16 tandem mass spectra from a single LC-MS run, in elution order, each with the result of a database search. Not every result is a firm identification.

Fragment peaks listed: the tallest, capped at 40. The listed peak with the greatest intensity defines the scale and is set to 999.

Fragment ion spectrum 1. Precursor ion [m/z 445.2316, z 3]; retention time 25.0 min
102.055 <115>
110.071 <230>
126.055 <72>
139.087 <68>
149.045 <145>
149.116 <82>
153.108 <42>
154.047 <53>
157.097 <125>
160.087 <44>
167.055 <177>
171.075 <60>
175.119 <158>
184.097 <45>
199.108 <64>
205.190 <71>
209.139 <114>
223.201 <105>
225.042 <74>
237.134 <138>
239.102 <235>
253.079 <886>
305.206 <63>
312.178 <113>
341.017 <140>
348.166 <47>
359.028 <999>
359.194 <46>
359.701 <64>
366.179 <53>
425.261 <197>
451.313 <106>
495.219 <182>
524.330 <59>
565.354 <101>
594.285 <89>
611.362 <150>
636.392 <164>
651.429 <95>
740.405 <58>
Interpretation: HVEEVESVLHR, 99%
Mods: none; Share of listed intensity explained: 29%; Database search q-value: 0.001
Interpreted peaks: imm. E at 102.055 | imm. H at 110.071 | y1 at 175.119 | a2 at 209.139 | b2 at 237.134 | y2 at 312.178 | b3-H2O at 348.166 | b3 at 366.179 | y3 at 425.261 | b4 at 495.219 | y4 at 524.330 | b5 at 594.285 | y5 at 611.362 | y6 at 740.405

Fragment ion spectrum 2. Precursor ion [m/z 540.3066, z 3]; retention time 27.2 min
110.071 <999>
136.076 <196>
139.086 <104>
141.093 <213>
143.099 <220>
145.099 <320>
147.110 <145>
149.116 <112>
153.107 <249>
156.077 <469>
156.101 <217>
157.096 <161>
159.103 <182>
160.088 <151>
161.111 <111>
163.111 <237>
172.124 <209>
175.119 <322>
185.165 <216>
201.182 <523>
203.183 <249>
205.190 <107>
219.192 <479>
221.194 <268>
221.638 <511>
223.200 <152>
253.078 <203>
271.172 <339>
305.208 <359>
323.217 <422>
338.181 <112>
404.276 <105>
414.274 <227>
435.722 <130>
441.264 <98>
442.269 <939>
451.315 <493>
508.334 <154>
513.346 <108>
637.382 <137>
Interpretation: (+304.21)-HVMT(-18.01)NLGEK(+304.21), 80%; something unlisted, 20%
Interpreted peaks: imm. H at 110.071 | b1++ at 221.638 | b2++ at 271.172 | cleaved tag at 305.208 | a1 at 414.274 | b1 at 442.269 | y1 at 451.315 | a2 at 513.346 | y3 at 637.382

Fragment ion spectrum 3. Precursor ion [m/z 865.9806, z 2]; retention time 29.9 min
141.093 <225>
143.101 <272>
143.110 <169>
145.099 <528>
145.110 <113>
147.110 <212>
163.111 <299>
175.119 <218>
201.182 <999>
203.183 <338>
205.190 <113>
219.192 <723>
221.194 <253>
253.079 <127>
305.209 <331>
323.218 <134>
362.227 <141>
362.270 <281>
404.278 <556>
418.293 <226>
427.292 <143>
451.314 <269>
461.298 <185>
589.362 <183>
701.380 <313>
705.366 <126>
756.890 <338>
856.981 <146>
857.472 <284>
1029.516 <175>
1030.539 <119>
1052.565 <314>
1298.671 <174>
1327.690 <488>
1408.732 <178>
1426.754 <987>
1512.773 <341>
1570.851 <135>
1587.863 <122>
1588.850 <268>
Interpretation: (+304.21)-VGQLGVGDNNK(+304.21) with a sodium ion in place of a proton (+21.982 Da) (unlocalised), 90%
Interpreted peaks: cleaved tag at 305.209 | b1 at 404.278 | y1 at 451.314 | b2 at 461.298 | b3 at 589.362 | parent-H2O++ at 856.981 | parent-NH3++ at 857.472 | y7 at 1029.516 | b8 at 1052.565 | y10 at 1327.690

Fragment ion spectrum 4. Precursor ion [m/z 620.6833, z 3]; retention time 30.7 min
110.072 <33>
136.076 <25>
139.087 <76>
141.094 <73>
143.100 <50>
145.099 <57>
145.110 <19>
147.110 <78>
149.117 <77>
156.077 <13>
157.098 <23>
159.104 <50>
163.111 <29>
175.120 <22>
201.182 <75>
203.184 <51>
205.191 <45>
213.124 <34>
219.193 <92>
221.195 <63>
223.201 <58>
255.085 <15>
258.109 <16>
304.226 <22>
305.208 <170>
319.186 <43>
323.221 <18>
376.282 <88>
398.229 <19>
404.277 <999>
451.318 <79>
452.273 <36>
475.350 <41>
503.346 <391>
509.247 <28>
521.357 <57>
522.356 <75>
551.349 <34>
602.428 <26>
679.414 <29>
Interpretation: (+304.21)-FVQSN(+0.98)TQEVAK(+304.21), 30%; (+304.21)-FVQSNTQEVAK(+304.21) via the M+1 peak, 10%; (+304.21)-FVQSNTQ(+0.98)EVAK(+304.21), 5%; something unlisted, 55%
Interpreted peaks, assuming the first: y1 at 451.318 | y2 at 522.356 | b2 at 551.349 | b3 at 679.414

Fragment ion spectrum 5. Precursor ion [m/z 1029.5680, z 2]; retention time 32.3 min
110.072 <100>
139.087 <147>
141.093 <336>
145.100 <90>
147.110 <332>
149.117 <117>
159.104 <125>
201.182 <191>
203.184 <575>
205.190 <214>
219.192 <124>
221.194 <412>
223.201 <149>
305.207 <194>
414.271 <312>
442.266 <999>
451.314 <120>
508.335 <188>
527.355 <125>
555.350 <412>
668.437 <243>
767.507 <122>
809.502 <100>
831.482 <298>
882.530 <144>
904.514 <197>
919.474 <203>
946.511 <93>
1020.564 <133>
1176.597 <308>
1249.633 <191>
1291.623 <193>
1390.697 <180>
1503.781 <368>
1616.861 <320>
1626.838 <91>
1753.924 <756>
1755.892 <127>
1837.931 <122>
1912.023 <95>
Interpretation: (+304.21)-HILVDTEDTTVGK(+304.21) with a sodium ion in place of a proton (+21.982 Da); the site is not settled, 90%
Species: Penaeus vannamei
Interpreted peaks: imm. H at 110.072 | a1 at 414.271 | b1 at 442.266 | y1 at 451.314 | y2 at 508.335 | a2 at 527.355 | b2 at 555.350 | b3 at 668.437 | b4 at 767.507 | y5 at 809.502 | b5 at 882.530 | y6 at 946.511 | parent-H2O++ at 1020.564 | y8 at 1176.597 | b8 at 1249.633 | y9 at 1291.623 | y10 at 1390.697 | y11 at 1503.781 | y12 at 1616.861

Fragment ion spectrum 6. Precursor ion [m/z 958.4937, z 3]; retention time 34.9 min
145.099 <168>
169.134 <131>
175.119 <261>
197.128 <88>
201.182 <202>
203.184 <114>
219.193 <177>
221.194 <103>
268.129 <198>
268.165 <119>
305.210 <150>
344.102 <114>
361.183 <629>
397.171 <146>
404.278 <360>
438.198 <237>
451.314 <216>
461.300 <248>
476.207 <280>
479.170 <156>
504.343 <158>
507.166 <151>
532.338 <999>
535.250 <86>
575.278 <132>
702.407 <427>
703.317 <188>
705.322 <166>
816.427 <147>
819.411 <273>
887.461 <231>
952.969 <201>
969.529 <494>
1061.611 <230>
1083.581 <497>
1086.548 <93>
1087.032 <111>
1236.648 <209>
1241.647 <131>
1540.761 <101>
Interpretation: (+304.21)-VGAP(+15.99)GPP(+15.99)GPP(+15.99)GPP(+15.99)GESAPVAIQVDGER, 65%; something unlisted, 35%
Interpreted peaks: internal PV-CO at 169.134 | y1 at 175.119 | internal PV at 197.128 | internal P(+15.99)GP at 268.129 | internal APV at 268.165 | cleaved tag at 305.210 | y3 at 361.183 | internal PP(+15.99)GE at 397.171 | b1 at 404.278 | internal P(+15.99)GPP(+15.99)G at 438.198 | b2 at 461.300 | y4 at 476.207 | a3 at 504.343 | b3 at 532.338 | internal P(+15.99)GPP(+15.99)GP at 535.250 | y5 at 575.278 | b5 at 702.407 | y7 at 816.427 | y16++ at 819.411 | y8 at 887.461 | y19++ at 952.969 | b8 at 969.529 | y10 at 1083.581 | b11 at 1236.648 | y12 at 1241.647 | y15 at 1540.761

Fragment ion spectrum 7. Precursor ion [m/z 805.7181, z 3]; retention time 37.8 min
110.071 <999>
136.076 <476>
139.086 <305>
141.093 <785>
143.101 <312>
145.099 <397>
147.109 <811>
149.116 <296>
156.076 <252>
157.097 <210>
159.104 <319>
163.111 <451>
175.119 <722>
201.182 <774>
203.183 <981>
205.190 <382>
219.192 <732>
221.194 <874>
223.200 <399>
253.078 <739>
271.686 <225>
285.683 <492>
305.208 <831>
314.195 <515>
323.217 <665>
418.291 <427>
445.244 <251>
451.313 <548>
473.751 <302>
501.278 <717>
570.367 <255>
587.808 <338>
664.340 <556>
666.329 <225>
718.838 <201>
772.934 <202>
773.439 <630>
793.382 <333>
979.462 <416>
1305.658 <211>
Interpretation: (+304.21)-KHGFDGLDM(+15.99)DWEYPTQR, 55%; K(+304.21)HGFDGLDM(+15.99)DWEYPTQR, 45%
Localization is not certain.
Interpreted peaks, assuming the first: imm. H at 110.071 | imm. Y at 136.076 | y1 at 175.119 | b2++ at 285.683 | b3++ at 314.195 | b5++ at 445.244 | b6++ at 473.751 | y4 at 501.278 | b2 at 570.367 | b8++ at 587.808 | y5 at 664.340 | b10++ at 718.838 | y6 at 793.382 | y7 at 979.462

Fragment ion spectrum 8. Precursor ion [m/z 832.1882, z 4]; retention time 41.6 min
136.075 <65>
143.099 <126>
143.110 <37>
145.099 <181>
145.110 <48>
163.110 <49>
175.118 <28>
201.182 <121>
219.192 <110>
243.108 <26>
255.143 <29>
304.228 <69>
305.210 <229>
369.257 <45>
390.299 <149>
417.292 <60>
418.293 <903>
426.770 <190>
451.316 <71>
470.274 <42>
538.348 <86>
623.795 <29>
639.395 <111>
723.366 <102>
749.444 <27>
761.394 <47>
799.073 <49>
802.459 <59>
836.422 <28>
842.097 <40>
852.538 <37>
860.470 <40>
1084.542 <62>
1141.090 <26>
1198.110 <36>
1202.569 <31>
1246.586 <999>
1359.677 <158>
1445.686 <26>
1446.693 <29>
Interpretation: (+304.21)-K(+304.21)N(+0.98)AESERDELQEELNQYTSK(+304.21) via the M+1 peak, 85%; something unlisted, 15%
Mods: an iTRAQ 8-plex tag on the N-terminus, an iTRAQ 8-plex tag on K1, deamidation on N2 and an iTRAQ 8-plex tag on K20; Share of listed intensity explained: 25%; Species: Penaeus vannamei
Interpreted peaks: imm. Y at 136.075 | cleaved tag at 305.210 | b1++ at 369.257 | b2++ at 426.770 | y1 at 451.316 | y2 at 538.348 | y3 at 639.395 | b13+++ at 723.366 | b15+++ at 799.073 | y4 at 802.459 | b2 at 852.538 | b13++ at 1084.542 | b14++ at 1141.090 | b15++ at 1198.110

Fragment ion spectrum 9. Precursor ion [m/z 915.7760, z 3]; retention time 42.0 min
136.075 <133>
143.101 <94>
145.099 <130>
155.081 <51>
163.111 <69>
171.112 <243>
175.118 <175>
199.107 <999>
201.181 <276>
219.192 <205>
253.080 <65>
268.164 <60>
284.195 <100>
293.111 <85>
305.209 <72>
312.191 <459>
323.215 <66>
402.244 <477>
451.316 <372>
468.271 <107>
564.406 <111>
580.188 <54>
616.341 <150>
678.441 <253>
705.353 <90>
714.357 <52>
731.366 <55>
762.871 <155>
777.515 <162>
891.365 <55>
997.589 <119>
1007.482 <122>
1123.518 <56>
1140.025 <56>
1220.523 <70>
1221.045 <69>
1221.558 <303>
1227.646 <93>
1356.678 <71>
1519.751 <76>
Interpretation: (+304.21)-YGGQFPSRPDN(+0.98)VN(+0.98)FEDVDGVAR, 65%; (+304.21)-YGGQFPSRPDN(+0.98)VNFEDVDGVAR via the M+1 peak, 15%; something unlisted, 20%
The extra dalton could be deamidation or an isotope peak.
Interpreted peaks, assuming the first: imm. Y at 136.075 | y1 at 175.118 | cleaved tag at 305.209 | y4 at 402.244 | b1 at 468.271 | y6 at 616.341 | b10++ at 705.353 | y7 at 731.366 | b11++ at 762.871 | y9 at 1007.482 | y11 at 1221.558

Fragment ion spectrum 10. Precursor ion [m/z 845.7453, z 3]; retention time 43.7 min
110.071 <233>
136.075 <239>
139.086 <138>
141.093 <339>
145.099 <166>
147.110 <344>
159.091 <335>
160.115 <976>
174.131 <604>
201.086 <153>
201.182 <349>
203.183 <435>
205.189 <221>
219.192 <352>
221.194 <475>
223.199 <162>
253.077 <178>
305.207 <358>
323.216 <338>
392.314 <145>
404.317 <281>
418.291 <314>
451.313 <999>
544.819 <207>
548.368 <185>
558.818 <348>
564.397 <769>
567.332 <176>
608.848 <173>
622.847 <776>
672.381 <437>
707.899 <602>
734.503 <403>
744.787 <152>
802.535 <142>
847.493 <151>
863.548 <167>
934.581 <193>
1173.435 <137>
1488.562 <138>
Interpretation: WEEEHQYGNAEDIAEGIIK(+304.21), 90%
Mods: an iTRAQ 8-plex tag on K19; Share of listed intensity explained: 28%; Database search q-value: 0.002; Species: Penaeus vannamei
Interpreted peaks: imm. H at 110.071 | imm. Y at 136.075 | imm. W at 159.091 | y1 at 451.313 | y2 at 564.397 | y4 at 734.503 | b12++ at 744.787 | y5 at 863.548 | y6 at 934.581 | b9 at 1173.435 | b12 at 1488.562

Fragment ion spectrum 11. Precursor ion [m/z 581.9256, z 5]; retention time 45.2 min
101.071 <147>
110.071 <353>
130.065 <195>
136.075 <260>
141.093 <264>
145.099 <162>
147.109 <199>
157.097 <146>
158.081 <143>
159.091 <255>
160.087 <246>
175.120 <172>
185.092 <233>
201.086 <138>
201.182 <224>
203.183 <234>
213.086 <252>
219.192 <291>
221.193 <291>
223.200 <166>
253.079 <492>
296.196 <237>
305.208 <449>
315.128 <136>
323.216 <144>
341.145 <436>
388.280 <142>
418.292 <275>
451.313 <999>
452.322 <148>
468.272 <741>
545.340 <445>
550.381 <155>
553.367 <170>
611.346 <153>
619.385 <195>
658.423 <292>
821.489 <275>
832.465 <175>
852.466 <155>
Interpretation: K(+304.21)WVAENLGPTLLQHGYEDVK(+304.21), 25%; (+304.21)-KWVAENLGPTLLQHGYEDVK(+304.21), 10%; something unlisted, 65%
Localization is not certain.
Interpreted peaks, assuming the first: imm. Q at 101.071 | imm. H at 110.071 | imm. Y at 136.075 | imm. W at 159.091 | internal AEN at 315.128 | y1 at 451.313 | y2 at 550.381 | b2 at 619.385 | y12++ at 852.466

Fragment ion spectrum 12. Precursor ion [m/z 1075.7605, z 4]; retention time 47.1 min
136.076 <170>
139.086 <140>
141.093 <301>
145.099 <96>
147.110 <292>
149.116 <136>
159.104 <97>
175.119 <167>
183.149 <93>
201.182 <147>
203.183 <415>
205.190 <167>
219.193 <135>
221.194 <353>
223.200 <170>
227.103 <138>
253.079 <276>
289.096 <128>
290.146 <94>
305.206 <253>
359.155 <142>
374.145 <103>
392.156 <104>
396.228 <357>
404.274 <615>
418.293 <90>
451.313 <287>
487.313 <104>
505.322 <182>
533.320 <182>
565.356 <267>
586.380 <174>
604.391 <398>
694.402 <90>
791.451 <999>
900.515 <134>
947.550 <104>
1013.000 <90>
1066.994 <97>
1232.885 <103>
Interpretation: (+304.21)-VTVPIVSDDEC(+57.02)RDAYGQSDIEDSMIC(+57.02)AGVPEGGK(+304.21) and a sodium ion in place of a proton (+21.982 Da), position not fixed by the fragments, 40%; something unlisted, 60%
Interpreted peaks: imm. Y at 136.076 | internal PE at 227.103 | internal C(+57.02)AG at 289.096 | y5++ at 396.228 | b1 at 404.274 | y1 at 451.313 | b2-H2O at 487.313 | b2 at 505.322 | y3 at 565.356 | b3-H2O at 586.380 | b3 at 604.391 | y4 at 694.402 | y5 at 791.451 | y7 at 947.550 | b15++ at 1013.000 | y31+++ at 1232.885

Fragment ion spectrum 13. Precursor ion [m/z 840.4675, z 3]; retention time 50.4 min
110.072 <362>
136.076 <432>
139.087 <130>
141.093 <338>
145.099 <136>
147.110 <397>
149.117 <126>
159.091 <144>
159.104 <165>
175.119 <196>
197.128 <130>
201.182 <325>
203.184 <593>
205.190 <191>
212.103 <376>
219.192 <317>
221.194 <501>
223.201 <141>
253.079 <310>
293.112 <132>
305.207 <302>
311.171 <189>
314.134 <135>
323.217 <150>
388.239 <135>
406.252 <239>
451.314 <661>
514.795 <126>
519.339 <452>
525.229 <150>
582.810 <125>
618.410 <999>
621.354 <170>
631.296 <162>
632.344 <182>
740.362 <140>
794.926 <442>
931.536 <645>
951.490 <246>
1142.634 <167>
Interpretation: (+304.21)-TIVPTDPNVILTEAYDK(+304.21) plus a sodium ion in place of a proton (+21.982 Da), site not determined, 40%; something unlisted, 60%
Interpreted peaks: imm. Y at 136.076 | internal PNV at 311.171 | internal PTD at 314.134 | y1 at 451.314 | b2 at 519.339 | internal PTDPN at 525.229 | b3 at 618.410 | y11++ at 794.926 | b6 at 931.536 | y14++ at 951.490 | b8 at 1142.634

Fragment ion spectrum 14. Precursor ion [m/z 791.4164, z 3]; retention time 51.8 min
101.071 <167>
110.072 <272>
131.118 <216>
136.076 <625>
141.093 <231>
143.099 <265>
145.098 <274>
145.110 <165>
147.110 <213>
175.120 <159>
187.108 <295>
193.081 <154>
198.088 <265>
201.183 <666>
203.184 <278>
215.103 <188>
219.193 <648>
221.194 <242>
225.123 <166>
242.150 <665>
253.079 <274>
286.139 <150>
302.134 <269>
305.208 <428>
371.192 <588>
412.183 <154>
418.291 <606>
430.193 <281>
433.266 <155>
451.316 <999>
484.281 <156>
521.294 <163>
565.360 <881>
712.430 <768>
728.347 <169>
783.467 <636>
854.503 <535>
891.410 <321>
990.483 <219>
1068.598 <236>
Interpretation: IQEIEDYVQSVDVAAFNK(+304.21), 99%
Mods: an iTRAQ 8-plex tag on K18; Share of listed intensity explained: 59%; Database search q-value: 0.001; Species: Penaeus vannamei
Interpreted peaks: imm. Q at 101.071 | imm. Y at 136.076 | internal SV at 187.108 | internal VD at 215.103 | b2-NH3 at 225.123 | b2 at 242.150 | internal DVA at 286.139 | internal SVD at 302.134 | b3 at 371.192 | internal QSVD at 430.193 | y1 at 451.316 | b4 at 484.281 | y2 at 565.360 | y3 at 712.430 | b6 at 728.347 | y4 at 783.467 | y5 at 854.503 | b7 at 891.410 | b8 at 990.483 | y7 at 1068.598

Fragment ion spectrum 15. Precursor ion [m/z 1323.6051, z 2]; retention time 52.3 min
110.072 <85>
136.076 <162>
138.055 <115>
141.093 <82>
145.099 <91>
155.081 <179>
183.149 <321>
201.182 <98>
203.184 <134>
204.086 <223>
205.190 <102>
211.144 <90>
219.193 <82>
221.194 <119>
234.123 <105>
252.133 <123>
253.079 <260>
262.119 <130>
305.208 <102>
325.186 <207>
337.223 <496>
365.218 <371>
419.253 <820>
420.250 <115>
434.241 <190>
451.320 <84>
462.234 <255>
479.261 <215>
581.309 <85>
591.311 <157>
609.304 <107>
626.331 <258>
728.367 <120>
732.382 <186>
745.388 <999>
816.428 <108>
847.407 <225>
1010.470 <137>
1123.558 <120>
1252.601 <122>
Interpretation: (+304.21)-NPTDDYLEGM(+15.99)MNEAPGPINFT, 45%; (+304.21)-NPTDDYLEGMM(+15.99)NEAPGPINFT, 40%
Localization is not certain.
Species: Penaeus vannamei
Interpreted peaks, assuming the first: imm. Y at 136.076 | internal PGP at 252.133 | internal PIN at 325.186 | internal PGPI at 365.218 | b1 at 419.253 | internal PGPIN at 479.261 | y5 at 591.311 | internal PGPINF at 626.331 | y7-NH3 at 728.367 | b4 at 732.382 | y7 at 745.388 | y8 at 816.428 | b5 at 847.407 | b6 at 1010.470 | b7 at 1123.558 | b8 at 1252.601

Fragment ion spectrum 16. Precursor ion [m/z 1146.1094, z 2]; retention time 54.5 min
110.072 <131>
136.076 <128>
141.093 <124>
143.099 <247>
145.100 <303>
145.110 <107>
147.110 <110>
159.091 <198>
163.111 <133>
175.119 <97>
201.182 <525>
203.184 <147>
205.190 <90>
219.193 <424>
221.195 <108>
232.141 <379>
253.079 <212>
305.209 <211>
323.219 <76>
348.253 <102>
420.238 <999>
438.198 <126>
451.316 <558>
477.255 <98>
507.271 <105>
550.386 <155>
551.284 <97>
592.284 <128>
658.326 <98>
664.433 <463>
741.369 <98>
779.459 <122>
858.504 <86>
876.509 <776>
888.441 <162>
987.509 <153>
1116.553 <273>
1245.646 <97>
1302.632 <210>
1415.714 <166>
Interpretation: (+304.21)-N(+0.98)SSFFVEWIPN(+0.98)NVK(+304.21), 98%
Mods: an iTRAQ 8-plex tag on the N-terminus, deamidation on N1, deamidation on N11 and an iTRAQ 8-plex tag on K14; Share of listed intensity explained: 50%; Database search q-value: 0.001
Interpreted peaks: imm. W at 159.091 | b1 at 420.238 | y1 at 451.316 | b2 at 507.271 | y2 at 550.386 | y3 at 664.433 | b4 at 741.369 | y4 at 779.459 | y5 at 876.509 | b5 at 888.441 | b6 at 987.509 | b7 at 1116.553 | b8 at 1302.632 | b9 at 1415.714

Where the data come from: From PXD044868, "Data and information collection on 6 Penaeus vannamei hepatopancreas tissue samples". Source organism: Penaeus vannamei. Sample details: material: hepatopancreas; treatment: white spot syndrome virus infection; time: 12 h post infection. The protein sample was treated with trypsin for digestion. The measurements were made on Q Exactive HF.